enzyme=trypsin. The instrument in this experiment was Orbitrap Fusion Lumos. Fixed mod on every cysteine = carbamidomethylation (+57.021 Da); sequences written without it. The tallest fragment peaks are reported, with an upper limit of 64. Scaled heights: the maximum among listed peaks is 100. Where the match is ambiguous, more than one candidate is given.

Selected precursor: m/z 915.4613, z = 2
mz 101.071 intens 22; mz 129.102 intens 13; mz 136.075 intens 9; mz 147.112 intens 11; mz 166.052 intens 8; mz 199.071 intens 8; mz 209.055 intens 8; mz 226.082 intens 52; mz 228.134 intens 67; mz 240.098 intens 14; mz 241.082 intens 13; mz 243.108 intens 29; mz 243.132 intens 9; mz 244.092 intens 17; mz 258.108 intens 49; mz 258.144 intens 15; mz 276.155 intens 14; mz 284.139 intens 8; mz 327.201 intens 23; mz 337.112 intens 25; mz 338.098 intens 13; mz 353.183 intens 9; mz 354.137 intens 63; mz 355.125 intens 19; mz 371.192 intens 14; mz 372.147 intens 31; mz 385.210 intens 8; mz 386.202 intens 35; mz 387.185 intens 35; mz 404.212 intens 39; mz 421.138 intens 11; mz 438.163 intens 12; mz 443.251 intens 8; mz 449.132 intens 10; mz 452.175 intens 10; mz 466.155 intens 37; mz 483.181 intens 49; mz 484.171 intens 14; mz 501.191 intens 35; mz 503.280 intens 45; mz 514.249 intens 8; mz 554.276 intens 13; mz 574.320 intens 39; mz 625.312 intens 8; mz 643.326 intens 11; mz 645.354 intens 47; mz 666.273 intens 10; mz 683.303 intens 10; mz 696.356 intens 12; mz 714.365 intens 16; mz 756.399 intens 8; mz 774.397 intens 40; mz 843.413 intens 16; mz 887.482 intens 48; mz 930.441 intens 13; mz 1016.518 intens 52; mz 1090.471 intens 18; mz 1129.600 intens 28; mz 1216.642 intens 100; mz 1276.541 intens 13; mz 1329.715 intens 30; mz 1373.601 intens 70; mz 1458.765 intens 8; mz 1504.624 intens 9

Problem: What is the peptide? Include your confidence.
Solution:
* ENQEISLELEAAVQEK (99%)

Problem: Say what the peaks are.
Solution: 101.071 -> immonium Q, 129.102 -> y1-H2O, 147.112 -> y1, 226.082 -> b2-H2O, 228.134 -> int VQ, 240.098 -> int QE-H2O, 243.108 -> int NQ, 243.132 -> int EI, 244.092 -> b2, 258.108 -> int QE, 258.144 -> y2-H2O, 276.155 -> y2, 353.183 -> int QEI-H2O, 354.137 -> b3-H2O, 355.125 -> b3-NH3, 371.192 -> int QEI, 372.147 -> b3, 385.210 -> int LEAA, 386.202 -> y3-H2O, 387.185 -> y3-NH3, 404.212 -> y3, 443.251 -> int EISL, 483.181 -> b4-H2O, 484.171 -> b4-NH3, 501.191 -> b4, 503.280 -> y4, 574.320 -> y5, 645.354 -> y6, 683.303 -> b6-H2O, 774.397 -> y7, 887.482 -> y8, 1016.518 -> y9, 1129.600 -> y10, 1216.642 -> y11, 1329.715 -> y12, 1458.765 -> y13

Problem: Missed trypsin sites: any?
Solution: No site was missed.

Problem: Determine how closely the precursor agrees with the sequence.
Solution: The calculated value is m/z 915.4600, and the resulting error is +1.4 ppm.

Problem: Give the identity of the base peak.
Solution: That's y11 at m/z 1216.642, in other words the last 11 residues (SLELEAAVQEK), charge 1+.

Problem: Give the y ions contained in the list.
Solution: y1, y2, y3, y4, y5, y6, y7, y8, y9, y10, y11, y12 and y13.